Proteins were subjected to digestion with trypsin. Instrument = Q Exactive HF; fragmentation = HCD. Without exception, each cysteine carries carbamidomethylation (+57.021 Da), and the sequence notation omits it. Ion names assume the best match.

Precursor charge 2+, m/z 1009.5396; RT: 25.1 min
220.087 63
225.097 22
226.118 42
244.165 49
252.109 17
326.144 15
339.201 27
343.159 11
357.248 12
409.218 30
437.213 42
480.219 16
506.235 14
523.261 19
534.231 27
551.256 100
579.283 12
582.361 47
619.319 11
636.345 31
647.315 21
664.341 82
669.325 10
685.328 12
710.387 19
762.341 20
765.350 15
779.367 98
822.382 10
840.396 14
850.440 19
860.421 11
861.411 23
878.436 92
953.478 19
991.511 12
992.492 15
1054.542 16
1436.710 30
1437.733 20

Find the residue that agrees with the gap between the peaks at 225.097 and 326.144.
The separation is 101.047, consistent with threonine (T) at residue mass 101.048.

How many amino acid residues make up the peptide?
The peptide has 18 residues.

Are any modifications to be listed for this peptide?
No, nothing to report.

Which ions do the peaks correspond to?
225.097: b_2; 244.165: y_2; 326.144: b_3; 339.201: internal-PQL; 357.248: y_3; 582.361: y_5; 669.325: b_12^2; 685.328: b_6-H2O; 822.382: b_7-H2O; 840.396: b_7; 953.478: b_8; 1436.710: b_13

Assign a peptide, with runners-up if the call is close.
SHTLYTHITPDAVPQLPK (98%)

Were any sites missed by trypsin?
Zero missed sites.

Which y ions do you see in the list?
y2, y3 and y5.